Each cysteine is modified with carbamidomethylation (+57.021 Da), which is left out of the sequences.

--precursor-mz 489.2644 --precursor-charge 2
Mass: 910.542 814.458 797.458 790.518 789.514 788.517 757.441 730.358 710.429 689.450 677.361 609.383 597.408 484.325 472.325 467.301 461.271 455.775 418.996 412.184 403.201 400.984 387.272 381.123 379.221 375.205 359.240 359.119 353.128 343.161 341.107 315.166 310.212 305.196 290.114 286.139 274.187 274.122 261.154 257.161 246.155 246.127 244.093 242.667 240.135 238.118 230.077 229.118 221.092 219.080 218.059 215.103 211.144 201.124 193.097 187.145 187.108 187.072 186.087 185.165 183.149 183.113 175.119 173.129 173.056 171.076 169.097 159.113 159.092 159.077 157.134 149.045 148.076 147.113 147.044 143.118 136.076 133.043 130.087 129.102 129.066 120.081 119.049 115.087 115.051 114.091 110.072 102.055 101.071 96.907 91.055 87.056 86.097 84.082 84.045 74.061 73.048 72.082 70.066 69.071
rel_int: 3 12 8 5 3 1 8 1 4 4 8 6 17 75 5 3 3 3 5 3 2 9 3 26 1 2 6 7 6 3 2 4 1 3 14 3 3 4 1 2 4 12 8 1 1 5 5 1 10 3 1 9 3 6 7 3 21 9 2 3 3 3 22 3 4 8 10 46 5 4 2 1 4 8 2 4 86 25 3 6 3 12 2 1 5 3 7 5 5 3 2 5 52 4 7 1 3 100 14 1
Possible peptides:
- YGCLPIVR (prob. 98%)
Elemental formula: C44H72N12O11S
Precursor mass error: -2.2 ppm
Share of listed intensity explained: 57%
Bond coverage: 7 of 7
Peak annotations: 70.066 imm P; 72.082 imm V; 86.097 imm L/I; 133.043 imm C(cam); 136.076 imm Y; 175.119 y1; 183.149 int LP-CO; 193.097 a2; 211.144 int LP; 218.059 int GC; 221.092 b2; 242.667 y4 2+; 246.127 int CL-CO; 257.161 y2-NH3; 274.122 int CL; 274.187 y2; 310.212 int PIV; 353.128 a3; 379.221 y6 2+; 381.123 b3; 387.272 y3; 467.301 y4-NH3; 484.325 y4; 597.408 y5; 757.441 y6; 814.458 y7

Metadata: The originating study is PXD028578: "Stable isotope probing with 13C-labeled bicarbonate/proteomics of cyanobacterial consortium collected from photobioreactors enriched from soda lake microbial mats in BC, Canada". Peptides were generated by digestion with trypsin. The measurements used Q Exactive as the mass spectrometer and HCD for fragmentation.